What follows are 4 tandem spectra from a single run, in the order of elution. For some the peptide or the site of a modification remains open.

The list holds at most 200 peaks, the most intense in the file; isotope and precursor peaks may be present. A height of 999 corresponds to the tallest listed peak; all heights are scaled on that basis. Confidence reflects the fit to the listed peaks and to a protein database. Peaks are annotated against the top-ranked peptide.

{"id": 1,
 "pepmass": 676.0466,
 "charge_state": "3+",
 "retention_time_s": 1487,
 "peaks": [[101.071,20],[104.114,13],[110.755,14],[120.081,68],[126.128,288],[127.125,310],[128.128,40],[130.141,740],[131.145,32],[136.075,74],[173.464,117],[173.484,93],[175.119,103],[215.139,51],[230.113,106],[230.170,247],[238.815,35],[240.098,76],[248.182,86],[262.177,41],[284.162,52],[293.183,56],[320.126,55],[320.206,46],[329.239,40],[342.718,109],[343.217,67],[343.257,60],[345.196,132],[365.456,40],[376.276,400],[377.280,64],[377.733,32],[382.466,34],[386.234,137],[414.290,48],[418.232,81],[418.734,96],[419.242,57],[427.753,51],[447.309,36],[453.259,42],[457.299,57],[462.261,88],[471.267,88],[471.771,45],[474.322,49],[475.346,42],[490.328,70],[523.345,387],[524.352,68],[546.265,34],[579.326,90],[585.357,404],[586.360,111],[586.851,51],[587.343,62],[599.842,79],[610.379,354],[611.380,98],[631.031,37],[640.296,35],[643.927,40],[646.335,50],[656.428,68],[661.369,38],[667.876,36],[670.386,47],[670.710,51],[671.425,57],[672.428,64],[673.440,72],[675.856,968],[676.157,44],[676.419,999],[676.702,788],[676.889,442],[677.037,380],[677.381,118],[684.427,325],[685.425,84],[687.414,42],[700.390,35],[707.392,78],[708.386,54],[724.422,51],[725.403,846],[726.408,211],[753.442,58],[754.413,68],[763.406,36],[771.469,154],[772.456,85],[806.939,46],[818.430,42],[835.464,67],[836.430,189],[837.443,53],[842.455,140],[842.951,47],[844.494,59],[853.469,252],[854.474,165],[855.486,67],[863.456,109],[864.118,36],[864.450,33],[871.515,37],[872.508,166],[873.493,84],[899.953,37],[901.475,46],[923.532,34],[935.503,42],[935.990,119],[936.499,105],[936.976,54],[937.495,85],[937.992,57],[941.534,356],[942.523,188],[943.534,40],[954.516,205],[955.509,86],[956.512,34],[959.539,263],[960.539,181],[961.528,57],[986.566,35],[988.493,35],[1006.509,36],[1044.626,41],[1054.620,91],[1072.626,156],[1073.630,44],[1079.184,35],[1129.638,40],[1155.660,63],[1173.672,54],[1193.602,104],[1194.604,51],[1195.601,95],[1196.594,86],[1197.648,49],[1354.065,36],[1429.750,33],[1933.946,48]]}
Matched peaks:
* 376.28 = y1 +K(tmt)
* 523.35 = y2 +F
* 262.18 = y2^2+
* 610.38 = y3 +S
* 725.40 = y4 +N(deam)
* 853.47 = y5 +Q
* 954.52 = y6 +T
* 842.46 = y13^2+
* 343.26 = b1 +(tmt)-L
* 457.30 = b2 +N
* 585.36 = b3 +Q
* 684.43 = b4 +V
* 771.47 = b5 +S
* 872.51 = b6 +T
* 959.54 = b7 +S
* 1072.63 = b8 +L
* 1173.67 = b9 +T
* 707.39 = y4-18
* 708.39 = y4-17
* 835.46 = y5-18
* 836.43 = y5-17
* 418.23 = y5-18^2+
* 753.44 = b5-18
* 941.53 = b7-18
* 942.52 = b7-17
* 1054.62 = b8-18
* 1155.66 = b9-18
* 656.43 = a4
* 1044.63 = a8
* 215.14 = internal LT
* 230.11 = internal TQ
* 101.07 = Q immonium
* 120.08 = F immonium
* 230.17 = cleaved tag
* 126.13 = reporter ion
* 127.13 = reporter ion
* 128.13 = reporter ion
* 130.14 = reporter ion
* 131.15 = reporter ion
* 377.28 = y1 iso1
* 524.35 = y2 iso1
* 586.36 = b3 iso1
* 611.38 = y3 iso1
* 685.43 = b4 iso1
* 726.41 = y4 iso1
* 842.95 = y13^2+ iso1
* 854.47 = y5 iso1
* 943.53 = b7-17 iso1
* 960.54 = b7 iso1
* 1073.63 = b8 iso1
Sequence: (tmt)-LNQVSTSLTQN(deam)SFK(tmt)
Confidence: 98%
Other possibilities: none
Calculated mass: 2025.1148 Da
Precursor mass error: +1.6 ppm
Share of listed intensity explained: 49%
Stretches of unproven order: none

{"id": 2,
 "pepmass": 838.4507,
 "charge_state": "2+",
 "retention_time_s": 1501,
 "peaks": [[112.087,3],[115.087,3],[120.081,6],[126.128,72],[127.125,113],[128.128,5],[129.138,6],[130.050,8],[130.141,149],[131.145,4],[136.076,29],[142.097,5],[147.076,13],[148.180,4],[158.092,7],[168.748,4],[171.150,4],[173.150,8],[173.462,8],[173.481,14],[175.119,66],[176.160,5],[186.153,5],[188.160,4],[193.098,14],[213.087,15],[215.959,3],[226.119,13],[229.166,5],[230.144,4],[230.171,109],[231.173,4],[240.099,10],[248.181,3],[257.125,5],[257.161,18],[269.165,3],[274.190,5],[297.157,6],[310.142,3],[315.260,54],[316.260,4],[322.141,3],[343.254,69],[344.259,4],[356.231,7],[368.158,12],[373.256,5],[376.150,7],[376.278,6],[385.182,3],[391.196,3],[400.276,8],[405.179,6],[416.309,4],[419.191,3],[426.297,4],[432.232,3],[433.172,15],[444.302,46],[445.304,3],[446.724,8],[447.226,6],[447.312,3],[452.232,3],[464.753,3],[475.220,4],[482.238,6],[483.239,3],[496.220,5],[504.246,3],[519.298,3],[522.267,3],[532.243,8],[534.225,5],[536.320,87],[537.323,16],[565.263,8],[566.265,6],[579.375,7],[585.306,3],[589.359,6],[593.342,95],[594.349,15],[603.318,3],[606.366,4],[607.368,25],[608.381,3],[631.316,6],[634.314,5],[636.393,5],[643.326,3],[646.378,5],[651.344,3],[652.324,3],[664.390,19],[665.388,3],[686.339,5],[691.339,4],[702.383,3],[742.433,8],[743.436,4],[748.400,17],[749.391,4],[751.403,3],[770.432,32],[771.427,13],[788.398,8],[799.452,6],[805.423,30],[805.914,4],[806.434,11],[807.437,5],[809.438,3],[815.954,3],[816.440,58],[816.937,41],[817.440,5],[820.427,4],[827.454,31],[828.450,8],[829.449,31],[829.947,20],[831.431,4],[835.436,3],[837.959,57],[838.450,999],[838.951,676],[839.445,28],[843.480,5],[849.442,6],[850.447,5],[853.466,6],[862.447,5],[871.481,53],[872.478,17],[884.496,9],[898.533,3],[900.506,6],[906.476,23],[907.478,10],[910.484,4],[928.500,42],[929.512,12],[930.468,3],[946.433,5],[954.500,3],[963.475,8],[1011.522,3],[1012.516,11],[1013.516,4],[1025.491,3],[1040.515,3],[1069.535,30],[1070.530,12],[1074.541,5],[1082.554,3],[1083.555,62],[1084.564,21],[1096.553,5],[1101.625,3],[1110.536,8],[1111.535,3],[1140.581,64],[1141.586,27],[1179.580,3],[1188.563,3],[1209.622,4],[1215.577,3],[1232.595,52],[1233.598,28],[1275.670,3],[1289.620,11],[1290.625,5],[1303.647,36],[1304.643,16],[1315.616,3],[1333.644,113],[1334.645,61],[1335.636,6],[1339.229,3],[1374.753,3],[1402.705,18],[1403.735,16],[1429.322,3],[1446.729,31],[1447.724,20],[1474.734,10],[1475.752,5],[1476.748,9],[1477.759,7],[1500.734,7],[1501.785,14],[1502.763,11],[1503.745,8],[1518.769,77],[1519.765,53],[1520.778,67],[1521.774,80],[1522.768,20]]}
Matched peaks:
* 175.12 = y1 +R
* 274.19 = y2 +V
* 373.26 = y3 +V
* 536.32 = y4 +Y
* 805.42 = y6 +PD(cam)
* 906.48 = y7 +T
* 1069.54 = y8 +Y
* 1232.60 = y9 +Y
* 1333.64 = y10 +T
* 343.25 = b1 +(tmt)-L
* 444.30 = b2 +T
* 607.37 = b3 +Y
* 770.43 = b4 +Y
* 871.48 = b5 +T
* 1140.58 = b7 +PD(cam)
* 1303.65 = b8 +Y
* 1402.71 = b9 +V
* 1501.79 = b10 +V
* 158.09 = y1-17
* 257.16 = y2-17
* 356.23 = y3-17
* 519.30 = y4-17
* 691.34 = y5-17
* 788.40 = y6-17
* 1215.58 = y9-17
* 426.30 = b2-18
* 589.36 = b3-18
* 853.47 = b5-18
* 315.26 = a1
* 416.31 = a2
* 579.38 = a3
* 742.43 = a4
* 843.48 = a5
* 829.45 = prec-18^2+
* 838.45 = prec^2+
* 433.17 = internal PD(cam)Y
* 532.24 = internal PD(cam)YV
* 534.23 = internal YTPD(cam)
* 112.09 = R-17 immonium
* 136.08 = Y immonium
* 230.17 = cleaved tag
* 126.13 = reporter ion
* 127.13 = reporter ion
* 128.13 = reporter ion
* 129.14 = reporter ion
* 130.14 = reporter ion
* 131.15 = reporter ion
* 231.17 = cleaved tag iso1
* 316.26 = a1 iso1
* 344.26 = b1 iso1
* 445.30 = b2 iso1
* 537.32 = y4 iso1
* 743.44 = a4 iso1
* 806.43 = y6 iso1
* 807.44 = y6 iso2
* 829.95 = prec-18^2+ iso1
* 838.95 = prec^2+ iso1
* 839.45 = prec^2+ iso2
* 872.48 = b5 iso1
* 907.48 = y7 iso1
* 1070.53 = y8 iso1
* 1141.59 = b7 iso1
* 1233.60 = y9 iso1
* 1304.64 = b8 iso1
* 1334.65 = y10 iso1
Sequence: (tmt)-LTYYTPD(cam)YVVR
Confidence: 75%
Other possibilities: none

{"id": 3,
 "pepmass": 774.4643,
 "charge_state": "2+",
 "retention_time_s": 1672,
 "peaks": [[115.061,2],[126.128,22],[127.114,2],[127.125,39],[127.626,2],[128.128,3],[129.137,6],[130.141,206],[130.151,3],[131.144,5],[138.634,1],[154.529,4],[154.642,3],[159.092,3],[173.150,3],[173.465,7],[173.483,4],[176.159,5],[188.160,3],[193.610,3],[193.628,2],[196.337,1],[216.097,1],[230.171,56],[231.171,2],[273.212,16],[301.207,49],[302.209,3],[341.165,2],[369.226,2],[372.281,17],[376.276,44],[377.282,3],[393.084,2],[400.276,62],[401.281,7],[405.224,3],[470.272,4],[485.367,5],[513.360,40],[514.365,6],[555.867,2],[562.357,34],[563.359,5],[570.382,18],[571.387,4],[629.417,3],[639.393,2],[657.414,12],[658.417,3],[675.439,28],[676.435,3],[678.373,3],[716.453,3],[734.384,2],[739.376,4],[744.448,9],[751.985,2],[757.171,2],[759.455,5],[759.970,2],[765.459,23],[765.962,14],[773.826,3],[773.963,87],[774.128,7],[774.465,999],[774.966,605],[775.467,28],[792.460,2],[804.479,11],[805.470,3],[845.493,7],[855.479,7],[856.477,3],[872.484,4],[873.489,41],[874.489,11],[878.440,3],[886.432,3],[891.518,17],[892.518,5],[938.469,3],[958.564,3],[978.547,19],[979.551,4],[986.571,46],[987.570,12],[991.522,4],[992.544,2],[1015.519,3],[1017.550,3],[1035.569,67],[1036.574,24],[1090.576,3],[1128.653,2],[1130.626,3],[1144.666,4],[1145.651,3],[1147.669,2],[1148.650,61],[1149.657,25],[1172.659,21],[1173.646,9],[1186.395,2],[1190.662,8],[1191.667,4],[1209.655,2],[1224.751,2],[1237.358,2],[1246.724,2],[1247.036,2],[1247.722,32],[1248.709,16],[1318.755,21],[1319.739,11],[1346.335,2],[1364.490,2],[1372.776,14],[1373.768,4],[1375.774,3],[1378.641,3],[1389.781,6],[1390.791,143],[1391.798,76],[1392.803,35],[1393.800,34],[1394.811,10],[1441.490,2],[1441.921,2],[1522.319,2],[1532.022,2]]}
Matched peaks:
* 376.28 = y1 +K(tmt)
* 562.36 = y2 +W
* 675.44 = y3 +L
* 804.48 = y4 +E
* 891.52 = y5 +S
* 978.55 = y6 +S
* 1035.57 = y7 +G
* 1148.65 = y8 +L
* 1247.72 = y9 +V
* 301.21 = b1 +(tmt)-A
* 400.28 = b2 +V
* 513.36 = b3 +L
* 570.38 = b4 +G
* 657.41 = b5 +S
* 744.45 = b6 +S
* 873.49 = b7 +E
* 986.57 = b8 +L
* 1172.66 = b9 +W
* 1017.55 = y7-18
* 855.48 = b7-18
* 273.21 = a1
* 372.28 = a2
* 485.37 = a3
* 629.42 = a5
* 716.45 = a6
* 845.49 = a7
* 765.46 = prec-18^2+
* 774.47 = prec^2+
* 159.09 = W immonium
* 230.17 = cleaved tag
* 126.13 = reporter ion
* 127.13 = reporter ion
* 128.13 = reporter ion
* 129.14 = reporter ion
* 130.14 = reporter ion
* 131.14 = reporter ion
* 231.17 = cleaved tag iso1
* 302.21 = b1 iso1
* 377.28 = y1 iso1
* 401.28 = b2 iso1
* 514.37 = b3 iso1
* 563.36 = y2 iso1
* 571.39 = b4 iso1
* 658.42 = b5 iso1
* 765.96 = prec-18^2+ iso1
* 774.97 = prec^2+ iso1
* 775.47 = prec^2+ iso2
* 856.48 = b7-18 iso1
* 874.49 = b7 iso1
* 892.52 = y5 iso1
* 979.55 = y6 iso1
* 987.57 = b8 iso1
* 1036.57 = y7 iso1
* 1149.66 = y8 iso1
Sequence: (tmt)-AVLGSSELWK(tmt)
Confidence: 99%
Other possibilities: none
Calculated mass: 1546.9125 Da
Precursor mass error: +1.0 ppm
Share of listed intensity explained: 81%
Stretches of unproven order: none

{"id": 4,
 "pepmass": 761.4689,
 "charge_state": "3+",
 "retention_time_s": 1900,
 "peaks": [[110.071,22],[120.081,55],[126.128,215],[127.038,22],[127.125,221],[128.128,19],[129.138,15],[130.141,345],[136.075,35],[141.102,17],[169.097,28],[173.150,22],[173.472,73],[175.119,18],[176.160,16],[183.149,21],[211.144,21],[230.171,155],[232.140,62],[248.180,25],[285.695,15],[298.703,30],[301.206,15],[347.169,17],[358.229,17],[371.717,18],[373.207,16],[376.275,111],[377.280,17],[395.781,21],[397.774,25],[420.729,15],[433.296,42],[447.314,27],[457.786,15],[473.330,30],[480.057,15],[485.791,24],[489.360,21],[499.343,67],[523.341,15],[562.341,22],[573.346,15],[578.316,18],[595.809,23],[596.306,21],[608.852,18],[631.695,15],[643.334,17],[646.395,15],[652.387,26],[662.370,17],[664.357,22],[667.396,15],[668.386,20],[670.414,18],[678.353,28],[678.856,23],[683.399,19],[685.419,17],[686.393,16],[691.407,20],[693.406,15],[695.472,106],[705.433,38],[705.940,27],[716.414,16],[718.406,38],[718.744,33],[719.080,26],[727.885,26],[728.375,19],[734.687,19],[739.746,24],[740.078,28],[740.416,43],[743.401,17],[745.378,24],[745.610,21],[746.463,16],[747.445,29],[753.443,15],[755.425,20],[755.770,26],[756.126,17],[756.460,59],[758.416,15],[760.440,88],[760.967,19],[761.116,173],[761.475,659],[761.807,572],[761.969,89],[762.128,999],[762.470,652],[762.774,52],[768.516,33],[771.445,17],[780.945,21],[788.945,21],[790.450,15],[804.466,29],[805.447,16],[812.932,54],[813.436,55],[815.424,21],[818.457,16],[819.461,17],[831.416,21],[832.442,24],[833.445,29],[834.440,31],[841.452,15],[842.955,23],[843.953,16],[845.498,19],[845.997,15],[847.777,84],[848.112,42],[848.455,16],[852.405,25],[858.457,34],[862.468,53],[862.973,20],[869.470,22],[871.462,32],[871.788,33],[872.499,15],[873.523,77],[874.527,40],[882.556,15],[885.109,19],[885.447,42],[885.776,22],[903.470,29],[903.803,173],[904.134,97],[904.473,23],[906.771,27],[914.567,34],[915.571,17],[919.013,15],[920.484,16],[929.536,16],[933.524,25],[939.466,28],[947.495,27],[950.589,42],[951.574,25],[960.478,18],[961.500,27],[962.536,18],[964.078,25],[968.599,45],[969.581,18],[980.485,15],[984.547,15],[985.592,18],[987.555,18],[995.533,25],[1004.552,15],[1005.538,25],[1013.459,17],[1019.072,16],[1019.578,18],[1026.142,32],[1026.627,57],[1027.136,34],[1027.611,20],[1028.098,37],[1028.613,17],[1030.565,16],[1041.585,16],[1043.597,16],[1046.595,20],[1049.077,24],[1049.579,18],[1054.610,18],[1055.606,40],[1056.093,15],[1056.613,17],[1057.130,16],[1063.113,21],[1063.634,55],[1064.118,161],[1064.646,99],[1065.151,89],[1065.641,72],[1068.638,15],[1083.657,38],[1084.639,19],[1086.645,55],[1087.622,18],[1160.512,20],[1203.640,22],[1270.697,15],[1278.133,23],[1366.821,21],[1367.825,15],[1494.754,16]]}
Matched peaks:
* 175.12 = y1 +R
* 232.14 = y2 +G
* 347.17 = y3 +N(deam)
* 914.57 = y6 +PIK(tmt)
* 457.79 = y6^2+
* 985.59 = y7 +A
* 1086.65 = y8 +T
* 705.43 = y11^2+ +PLI
* 646.40 = b4
* 873.52 = b6 +NL
* 1083.66 = b8 +PL
* 1026.14 = b15^2+
* 1068.64 = y8-18
* 230.17 = cleaved tag
* 126.13 = reporter ion
* 127.13 = reporter ion
* 128.13 = reporter ion
* 129.14 = reporter ion
* 130.14 = reporter ion
* 705.94 = y11^2+ iso1
* 874.53 = b6 iso1
* 915.57 = y6 iso1
Sequence: (tmt)-TTLTNLPLITAPIK(tmt)N(deam)GR
Confidence: 30%
Other possibilities: none

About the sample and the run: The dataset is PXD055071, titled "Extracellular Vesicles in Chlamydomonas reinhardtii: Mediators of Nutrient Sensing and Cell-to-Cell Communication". The specimen is from Chlamydomonas reinhardtii. Recorded for this sample: material: extracellular vesicles from culture medium. The peptides result from digestion with trypsin. The spectra come from Orbitrap Fusion, and fragmentation was by HCD.